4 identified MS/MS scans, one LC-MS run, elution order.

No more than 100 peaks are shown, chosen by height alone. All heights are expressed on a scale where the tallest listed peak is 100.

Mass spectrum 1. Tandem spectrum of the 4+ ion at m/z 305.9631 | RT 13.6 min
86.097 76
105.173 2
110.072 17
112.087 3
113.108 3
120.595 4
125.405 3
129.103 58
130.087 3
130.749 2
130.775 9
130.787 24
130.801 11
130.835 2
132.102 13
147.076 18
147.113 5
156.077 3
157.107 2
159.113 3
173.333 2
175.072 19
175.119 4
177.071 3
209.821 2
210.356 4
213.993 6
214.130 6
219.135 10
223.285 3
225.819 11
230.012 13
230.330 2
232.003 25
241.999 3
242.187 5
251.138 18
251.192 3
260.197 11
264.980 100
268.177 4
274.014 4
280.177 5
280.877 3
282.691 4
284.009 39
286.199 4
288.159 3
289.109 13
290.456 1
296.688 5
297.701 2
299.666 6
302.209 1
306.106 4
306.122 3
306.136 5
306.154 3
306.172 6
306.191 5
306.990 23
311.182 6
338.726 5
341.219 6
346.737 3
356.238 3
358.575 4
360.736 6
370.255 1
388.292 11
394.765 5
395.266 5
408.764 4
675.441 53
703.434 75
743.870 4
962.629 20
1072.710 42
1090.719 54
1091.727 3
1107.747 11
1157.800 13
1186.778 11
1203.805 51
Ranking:
  KRAKVHIKKL, 99%
Formula: C56H105N19O11
Species: Homo sapiens
Fragment annotation: imm(L/I) 86.097, b6-NH3 703.434, b9-NH3 1072.710, imm(H) 110.072, y1 132.102, y3 388.292, y2 260.197, b6 2+ 360.736, y2-H2O 242.187, b2-NH3 268.177, b7-NH3 2+ 408.764, y4 2+ 251.192, imm(R-NH3) 112.087, b3 356.238

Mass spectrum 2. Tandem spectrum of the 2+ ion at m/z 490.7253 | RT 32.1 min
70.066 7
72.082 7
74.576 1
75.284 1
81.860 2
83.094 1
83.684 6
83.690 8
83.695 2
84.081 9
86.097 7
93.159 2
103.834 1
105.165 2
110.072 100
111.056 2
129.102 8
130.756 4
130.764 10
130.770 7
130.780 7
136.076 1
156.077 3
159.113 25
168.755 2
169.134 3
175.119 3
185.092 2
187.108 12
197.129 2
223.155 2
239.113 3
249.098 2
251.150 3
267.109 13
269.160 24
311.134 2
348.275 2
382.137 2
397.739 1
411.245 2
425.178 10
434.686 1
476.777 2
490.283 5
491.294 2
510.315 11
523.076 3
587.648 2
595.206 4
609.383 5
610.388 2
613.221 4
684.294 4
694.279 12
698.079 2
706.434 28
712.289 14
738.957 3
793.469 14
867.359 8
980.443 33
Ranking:
  HEDSGSVHL, 99%
Formula: C40H61N13O16
Fragment annotation: imm(H) 110.072, p 980.443, internal SV-CO 159.113, y2 269.160, b7 712.289, b2 267.109, internal SV 187.108, b7-H2O 694.279, b8 2+ 425.178, imm(L/I) 86.097, imm(V) 72.082, b6 613.221, a7 684.294, b6-H2O 595.206, a2 239.113, y2-H2O 251.150, b3 382.137, b2-H2O 249.098

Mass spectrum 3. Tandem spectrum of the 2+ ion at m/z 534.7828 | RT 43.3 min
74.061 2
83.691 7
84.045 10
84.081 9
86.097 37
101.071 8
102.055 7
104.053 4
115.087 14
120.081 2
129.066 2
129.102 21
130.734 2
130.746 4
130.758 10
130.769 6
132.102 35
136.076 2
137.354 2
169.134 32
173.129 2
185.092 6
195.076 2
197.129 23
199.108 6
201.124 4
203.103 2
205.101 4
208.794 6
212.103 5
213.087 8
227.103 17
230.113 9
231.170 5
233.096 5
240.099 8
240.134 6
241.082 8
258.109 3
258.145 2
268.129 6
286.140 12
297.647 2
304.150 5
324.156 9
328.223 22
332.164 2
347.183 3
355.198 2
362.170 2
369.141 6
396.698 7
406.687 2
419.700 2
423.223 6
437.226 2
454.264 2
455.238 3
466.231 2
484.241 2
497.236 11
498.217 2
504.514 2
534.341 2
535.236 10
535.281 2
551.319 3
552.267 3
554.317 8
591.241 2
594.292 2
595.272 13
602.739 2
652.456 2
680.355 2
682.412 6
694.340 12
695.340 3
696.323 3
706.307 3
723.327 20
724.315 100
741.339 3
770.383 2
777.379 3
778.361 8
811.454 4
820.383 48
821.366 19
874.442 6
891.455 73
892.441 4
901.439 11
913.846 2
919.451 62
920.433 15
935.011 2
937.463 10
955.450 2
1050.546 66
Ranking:
  QEEKPEPVL, 99%
Formula: C47H77N11O17
Species: Homo sapiens
Fragment annotation: b6-NH3 724.315, b8-H2O 919.451, b7-H2O 820.383, imm(L/I) 86.097, y1 132.102, internal PV-CO 169.134, internal PV 197.129, y3 328.223, b6-H2O 723.327, b7-NH3 821.366, internal PE 227.103, b8-NH3 920.433, b5-NH3 595.272, b4-H2O 497.236, b8 937.463, imm(E-H2O) 84.045, internal PEP 324.156, a2 230.113, imm(K-NH3) 84.081, a1 101.071, y5 554.317, b2-NH3 241.082, b2-H2O 240.099, imm(E) 102.055, internal PEPV 423.223, y6 682.412, internal EK-H2O 240.134, b3-H2O 369.141, internal PE-CO 199.108, y2 231.170, y7 811.454, b6 741.339, b2 258.109, b7 2+ 419.700, internal EKP 355.198, internal EEKP 484.241, b4-NH3 498.217, internal EK 258.145, b5-H2O 2+ 297.647, b6-H2O 2+ 362.170, b5-H2O 594.292

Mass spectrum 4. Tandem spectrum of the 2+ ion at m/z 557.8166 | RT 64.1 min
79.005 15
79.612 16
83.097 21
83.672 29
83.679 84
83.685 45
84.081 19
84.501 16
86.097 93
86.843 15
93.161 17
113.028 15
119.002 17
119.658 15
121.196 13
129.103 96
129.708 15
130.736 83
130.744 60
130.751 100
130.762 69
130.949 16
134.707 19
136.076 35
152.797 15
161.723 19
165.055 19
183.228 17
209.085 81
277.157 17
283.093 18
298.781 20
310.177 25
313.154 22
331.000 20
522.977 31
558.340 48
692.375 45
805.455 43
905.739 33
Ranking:
  KTPEVHLKY, 90%
Formula: C52H83N13O14
Species: Homo sapiens
Fragment annotation: imm(L/I) 86.097, b6 692.375, b7 805.455, imm(Y) 136.076, y2 310.177, imm(K-NH3) 84.081

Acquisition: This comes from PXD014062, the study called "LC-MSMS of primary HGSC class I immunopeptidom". Origin (species): Homo sapiens. Conditions of this sample: material: ovarian tumor tissue; clinical group: high-grade serous ovarian carcinoma; extract: MHC class I immunoprecipitated peptides (W6/32). No digest: the peptides were measured without adding a protease. Instrument: Q Exactive HF.